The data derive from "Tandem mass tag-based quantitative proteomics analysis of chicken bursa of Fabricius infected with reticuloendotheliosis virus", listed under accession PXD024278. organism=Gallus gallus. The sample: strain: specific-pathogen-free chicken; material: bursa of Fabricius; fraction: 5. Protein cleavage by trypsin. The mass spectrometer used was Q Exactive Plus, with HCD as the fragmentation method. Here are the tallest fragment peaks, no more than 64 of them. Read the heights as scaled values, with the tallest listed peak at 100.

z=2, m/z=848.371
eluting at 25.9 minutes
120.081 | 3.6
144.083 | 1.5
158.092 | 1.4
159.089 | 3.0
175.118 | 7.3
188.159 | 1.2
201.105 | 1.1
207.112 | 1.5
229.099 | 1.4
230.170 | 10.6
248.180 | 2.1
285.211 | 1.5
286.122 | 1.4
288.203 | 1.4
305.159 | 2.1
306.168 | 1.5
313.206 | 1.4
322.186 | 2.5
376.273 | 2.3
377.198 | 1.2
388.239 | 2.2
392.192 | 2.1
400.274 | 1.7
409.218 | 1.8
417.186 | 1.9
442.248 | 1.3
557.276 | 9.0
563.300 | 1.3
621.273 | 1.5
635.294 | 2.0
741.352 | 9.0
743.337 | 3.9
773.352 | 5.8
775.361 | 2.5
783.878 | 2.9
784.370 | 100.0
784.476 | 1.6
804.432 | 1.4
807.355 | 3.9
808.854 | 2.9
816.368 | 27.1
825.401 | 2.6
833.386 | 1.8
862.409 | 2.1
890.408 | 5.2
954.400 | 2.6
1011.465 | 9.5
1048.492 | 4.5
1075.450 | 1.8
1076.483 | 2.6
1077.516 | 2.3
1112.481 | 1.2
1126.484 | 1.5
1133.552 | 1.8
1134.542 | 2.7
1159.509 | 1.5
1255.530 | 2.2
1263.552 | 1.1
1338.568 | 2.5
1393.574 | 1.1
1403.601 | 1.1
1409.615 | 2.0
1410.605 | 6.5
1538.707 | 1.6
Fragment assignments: {"175.118": "y1", "322.186": "y2", "409.218": "y3", "1075.450": "y8", "621.273": "b3", "954.400": "b6", "158.092": "y1-17", "305.159": "y2-17", "392.192": "y3-17", "825.401": "y6-64", "1011.465": "y8-64", "1126.484": "y9-64", "1255.530": "y10-64", "442.248": "b2-64", "557.276": "b3-64", "743.337": "b5-64", "890.408": "b6-64", "1076.483": "b7-64", "816.368": "p-64^2", "120.081": "F immonium", "159.089": "W immonium", "230.170": "intact tag"}
Peptide call: [TMT6plex]-M[Oxidation]EDGEFWM[Oxidation]SFR
Confidence in the match: 90%
Competing matches: none
Calculated monoisotopic mass: 1694.7272 Da | Share of listed intensity explained: 35% | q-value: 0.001